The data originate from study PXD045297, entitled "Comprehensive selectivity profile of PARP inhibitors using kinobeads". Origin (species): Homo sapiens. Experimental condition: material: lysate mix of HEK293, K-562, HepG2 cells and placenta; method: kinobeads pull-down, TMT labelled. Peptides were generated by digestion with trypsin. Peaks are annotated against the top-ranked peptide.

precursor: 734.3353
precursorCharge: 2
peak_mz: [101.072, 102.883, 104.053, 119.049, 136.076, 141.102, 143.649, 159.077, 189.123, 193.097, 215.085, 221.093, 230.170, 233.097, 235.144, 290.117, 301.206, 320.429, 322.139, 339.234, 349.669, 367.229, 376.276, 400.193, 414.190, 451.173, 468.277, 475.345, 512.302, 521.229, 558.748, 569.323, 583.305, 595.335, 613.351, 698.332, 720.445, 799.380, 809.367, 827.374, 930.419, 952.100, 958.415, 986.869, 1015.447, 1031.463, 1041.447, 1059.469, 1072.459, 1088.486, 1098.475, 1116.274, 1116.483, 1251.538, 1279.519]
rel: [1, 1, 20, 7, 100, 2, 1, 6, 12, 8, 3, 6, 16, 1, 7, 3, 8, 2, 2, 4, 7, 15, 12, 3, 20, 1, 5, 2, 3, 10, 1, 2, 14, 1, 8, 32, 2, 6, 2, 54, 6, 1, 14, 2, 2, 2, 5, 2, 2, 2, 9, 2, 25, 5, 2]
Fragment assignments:
M immonium: 104.053
Y immonium: 136.076
TG internal: 159.077
y2: 189.123
GY-CO internal: 193.097
MT-H2O internal: 215.085
GY internal: 221.093
cleaved tag: 230.170
MT internal: 233.097
MTG internal: 290.117
TGY internal: 322.139
a1: 339.234
b1: 367.229
b5++: 414.190
b2: 468.277
b7-H2O++: 521.229
b8++: 558.748
b3: 583.305
b4: 698.332
a5: 799.380
b5-H2O: 809.367
b5: 827.374
a6: 930.419
b6: 958.415
a7: 1031.463
b7-H2O: 1041.447
b7: 1059.469
a8: 1088.486
b8-H2O: 1098.475
b8: 1116.483
Best match: (tmt)-HTDDEMTGYVA
Estimated confidence: 99%
Modifications: a TMT 6/10/11-plex tag on the N-terminus
Elemental formula: C59[13C]4H95N14[15N]O23S
Monoisotopic mass: 1466.6550 Da
Precursor error: +0.7 ppm
Bond coverage: 9 of 10
Residues the ladder does not order: V10-A11